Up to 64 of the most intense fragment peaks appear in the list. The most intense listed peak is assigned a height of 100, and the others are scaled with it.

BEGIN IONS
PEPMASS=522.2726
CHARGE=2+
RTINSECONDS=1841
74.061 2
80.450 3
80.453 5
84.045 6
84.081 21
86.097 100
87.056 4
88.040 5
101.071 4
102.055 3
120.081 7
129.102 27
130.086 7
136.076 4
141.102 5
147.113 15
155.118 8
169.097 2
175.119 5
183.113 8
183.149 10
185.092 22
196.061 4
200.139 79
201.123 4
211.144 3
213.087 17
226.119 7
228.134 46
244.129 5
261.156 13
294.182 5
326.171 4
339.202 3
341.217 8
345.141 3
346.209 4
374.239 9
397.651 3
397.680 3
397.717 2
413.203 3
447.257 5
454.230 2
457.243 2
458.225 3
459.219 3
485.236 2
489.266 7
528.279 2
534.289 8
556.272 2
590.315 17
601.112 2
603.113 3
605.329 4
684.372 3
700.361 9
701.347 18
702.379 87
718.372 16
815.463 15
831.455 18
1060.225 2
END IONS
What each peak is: 74.061 -> imm(T); 84.045 -> imm(Q-NH3); 84.081 -> imm(K-NH3); 86.097 -> imm(L/I); 87.056 -> imm(N); 88.040 -> a1; 101.071 -> imm(Q); 129.102 -> y1-H2O; 130.086 -> y1-NH3; 147.113 -> y1; 185.092 -> a2; 213.087 -> b2; 244.129 -> y2-NH3; 261.156 -> y2; 326.171 -> b3; 339.202 -> internal-PIQ; 345.141 -> internal-QTD; 374.239 -> y3; 454.230 -> b4; 458.225 -> internal-IQTD; 489.266 -> y4; 590.315 -> y5; 700.361 -> y6-H2O; 701.347 -> y6-NH3; 718.372 -> y6; 831.455 -> y7
Best hit: DPIQTDINK (0.99)
Elemental formula: C44H74N12O17
Calculated mass: 1042.5295 Da
Matched intensity: 49%
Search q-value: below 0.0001
Observed mass: 1042.531 Da
Residues the ladder does not order: D1-P2

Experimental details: The sample was obtained from Schistosoma mansoni. Sample details: material: esophageal fragment; time: adult, 45 days after mouse infection. Cleavage enzyme: trypsin.